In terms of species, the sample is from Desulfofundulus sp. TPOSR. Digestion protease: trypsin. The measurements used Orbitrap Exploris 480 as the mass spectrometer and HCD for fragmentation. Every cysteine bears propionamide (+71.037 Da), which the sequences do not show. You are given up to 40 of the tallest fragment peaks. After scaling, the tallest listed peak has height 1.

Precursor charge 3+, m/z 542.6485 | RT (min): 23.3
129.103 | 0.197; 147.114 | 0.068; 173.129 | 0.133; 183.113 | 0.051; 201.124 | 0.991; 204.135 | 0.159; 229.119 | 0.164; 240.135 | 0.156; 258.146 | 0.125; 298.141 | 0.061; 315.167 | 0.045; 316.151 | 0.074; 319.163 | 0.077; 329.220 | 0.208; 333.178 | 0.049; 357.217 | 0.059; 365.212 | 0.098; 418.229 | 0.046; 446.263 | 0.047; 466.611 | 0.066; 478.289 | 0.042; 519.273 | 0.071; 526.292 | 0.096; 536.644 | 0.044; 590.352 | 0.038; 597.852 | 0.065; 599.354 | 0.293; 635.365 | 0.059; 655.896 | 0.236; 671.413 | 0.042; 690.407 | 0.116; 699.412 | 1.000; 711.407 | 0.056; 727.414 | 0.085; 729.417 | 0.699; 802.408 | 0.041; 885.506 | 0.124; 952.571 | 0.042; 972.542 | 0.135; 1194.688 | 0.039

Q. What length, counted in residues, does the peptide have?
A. 14 residues.

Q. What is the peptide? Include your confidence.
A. DLSIIERQPKLEGK
How sure: 99%
Other candidates: -

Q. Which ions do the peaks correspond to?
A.
m/z 129.103: y1-H2O
m/z 147.114: y1
m/z 201.124: a2
m/z 204.135: y2
m/z 229.119: b2
m/z 298.141: b3-H2O
m/z 315.167: y3-H2O
m/z 316.151: b3
m/z 333.178: y3
m/z 446.263: y4
m/z 466.611: y12³⁺
m/z 478.289: y8²⁺
m/z 536.644: precursor-H2O³⁺
m/z 590.352: y10-H2O²⁺
m/z 599.354: y10²⁺
m/z 655.896: y11²⁺
m/z 671.413: y6
m/z 690.407: y12-H2O²⁺
m/z 699.412: y12²⁺